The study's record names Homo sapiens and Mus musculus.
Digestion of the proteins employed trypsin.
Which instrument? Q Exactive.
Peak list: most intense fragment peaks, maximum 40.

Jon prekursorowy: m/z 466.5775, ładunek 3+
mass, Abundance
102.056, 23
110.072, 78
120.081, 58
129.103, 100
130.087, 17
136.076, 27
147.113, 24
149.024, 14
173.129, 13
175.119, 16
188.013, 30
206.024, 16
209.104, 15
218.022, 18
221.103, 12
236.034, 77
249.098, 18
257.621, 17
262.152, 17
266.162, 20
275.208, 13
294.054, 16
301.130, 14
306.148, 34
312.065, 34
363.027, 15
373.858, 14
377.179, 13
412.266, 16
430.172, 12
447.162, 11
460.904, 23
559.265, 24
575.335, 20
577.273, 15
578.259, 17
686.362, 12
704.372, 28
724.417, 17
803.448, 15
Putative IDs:
* QHDTLVEYHKK, secure
Modified residues: none
Elemental formula: C62H96N18O19
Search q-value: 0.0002
Species: Homo sapiens
Stretches of unproven order: Q1-L5
Fragment matches: 102.06 imm E; 110.07 imm H; 129.10 y1-H2O; 130.09 y1-NH3; 136.08 imm Y; 147.11 y1; 249.10 b2-NH3; 275.21 y2; 412.27 y3; 430.17 internal EYH; 460.90 p-NH3+++; 575.34 y4; 577.27 b5-H2O; 578.26 b5-NH3; 686.36 y5-H2O; 704.37 y5; 803.45 y6